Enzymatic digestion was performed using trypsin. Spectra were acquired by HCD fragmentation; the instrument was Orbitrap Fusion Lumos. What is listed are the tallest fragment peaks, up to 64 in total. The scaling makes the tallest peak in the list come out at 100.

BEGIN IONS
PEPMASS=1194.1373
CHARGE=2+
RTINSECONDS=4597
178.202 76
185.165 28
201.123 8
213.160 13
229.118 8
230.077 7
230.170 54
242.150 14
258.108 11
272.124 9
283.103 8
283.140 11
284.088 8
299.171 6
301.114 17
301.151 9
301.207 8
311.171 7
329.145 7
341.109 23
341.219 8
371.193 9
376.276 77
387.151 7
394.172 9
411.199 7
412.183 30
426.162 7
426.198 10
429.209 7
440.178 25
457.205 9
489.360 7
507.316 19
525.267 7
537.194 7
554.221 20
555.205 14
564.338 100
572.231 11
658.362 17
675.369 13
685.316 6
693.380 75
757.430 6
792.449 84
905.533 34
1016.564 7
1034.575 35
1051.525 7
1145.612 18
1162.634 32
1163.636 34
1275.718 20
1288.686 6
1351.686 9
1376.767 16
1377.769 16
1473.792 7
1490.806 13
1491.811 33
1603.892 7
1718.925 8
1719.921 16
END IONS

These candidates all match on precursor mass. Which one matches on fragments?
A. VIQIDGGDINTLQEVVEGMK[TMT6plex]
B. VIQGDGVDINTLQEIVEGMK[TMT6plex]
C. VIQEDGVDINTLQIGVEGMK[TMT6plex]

VIQGDGVDINTLQEIVEGMK[TMT6plex], option B. b and y ion matches: 7 for A, 15 for B and 7 for C.

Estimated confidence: 0.99
Fragment matches:
mz,ion
185.17,a2
201.12,DI-CO internal
213.16,b2
229.12,DI internal
230.08,GDG internal
230.17,cleaved tag
242.15,IQ internal
258.11,QE internal
272.12,DGV internal
299.17,IQG internal
301.11,QGD internal
329.15,GDGV internal
341.22,b3
371.19,LQE internal
376.28,y1
387.15,DGVD internal
507.32,y2
564.34,y3
675.37,y4-H2O
693.38,y4
792.45,y5
905.53,y6
1016.56,y7-H2O
1034.58,y7
1145.61,y8-NH3
1162.63,y8
1163.64,y8 isotope
1275.72,y9
1376.77,y10
1377.77,y10 isotope
1473.79,y11-NH3
1490.81,y11
1603.89,y12
1718.93,y13